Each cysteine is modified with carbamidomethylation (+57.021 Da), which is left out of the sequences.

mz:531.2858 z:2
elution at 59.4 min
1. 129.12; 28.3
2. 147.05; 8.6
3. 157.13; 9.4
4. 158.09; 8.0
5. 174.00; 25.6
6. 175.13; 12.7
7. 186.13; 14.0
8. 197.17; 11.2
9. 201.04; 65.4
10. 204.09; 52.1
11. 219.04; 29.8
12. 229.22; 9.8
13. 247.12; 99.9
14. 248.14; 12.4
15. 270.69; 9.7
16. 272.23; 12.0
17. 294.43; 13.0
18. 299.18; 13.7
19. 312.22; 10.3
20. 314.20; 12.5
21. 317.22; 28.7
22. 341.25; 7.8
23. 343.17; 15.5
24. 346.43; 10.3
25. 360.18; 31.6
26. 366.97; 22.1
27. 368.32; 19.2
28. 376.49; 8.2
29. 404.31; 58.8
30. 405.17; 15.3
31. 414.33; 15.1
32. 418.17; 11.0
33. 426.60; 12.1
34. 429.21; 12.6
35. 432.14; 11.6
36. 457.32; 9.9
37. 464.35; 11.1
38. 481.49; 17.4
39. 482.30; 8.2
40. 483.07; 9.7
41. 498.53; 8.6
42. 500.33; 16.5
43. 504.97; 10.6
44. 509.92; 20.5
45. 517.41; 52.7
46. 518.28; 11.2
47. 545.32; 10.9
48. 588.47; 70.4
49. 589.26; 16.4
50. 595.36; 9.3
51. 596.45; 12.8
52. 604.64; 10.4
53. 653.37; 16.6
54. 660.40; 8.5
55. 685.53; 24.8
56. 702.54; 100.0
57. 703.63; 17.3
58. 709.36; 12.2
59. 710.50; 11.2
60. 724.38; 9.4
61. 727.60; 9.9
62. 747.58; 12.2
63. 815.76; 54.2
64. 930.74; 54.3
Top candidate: MDINAISIGK
Confidence in the match: firm, 99%
Modifications: none
Elemental formula: C45H80N12O15S
Theoretical neutral mass: 1060.5587 Da
Precursor error: -1.5 ppm
Source protein: Inorganic pyrophosphatase (ppa, A0A1S1P3D7)
Protein's organism: Methylorubrum extorquens
Residues whose order the peaks leave open: none
Marked peaks: y1 147.05, y2 204.09, y3 317.22, y4 404.31, y5 517.41, y6 588.47, y7 702.54, y8 815.76, y9 930.74, b2 247.12, b3 360.18, b5 545.32, y1-H2O 129.12, y2-H2O 186.13, y3-H2O 299.18, y5-NH3 500.33, b2-H2O 229.22, b4-NH3 457.32, a2 219.04, y4 M+1 405.17, y5 M+1 518.28, y7 M+1 703.63

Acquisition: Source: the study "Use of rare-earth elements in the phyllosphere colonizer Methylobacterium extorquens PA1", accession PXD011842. Species of origin: Methylorubrum extorquens PA1. Sample conditions: strain: PA1; material: bacterial cells. Cleavage enzyme: trypsin. Note that the data were acquired on Orbitrap Fusion with HCD fragmentation. Low-resolution MS/MS; allow 0.5 m/z on fragment masses.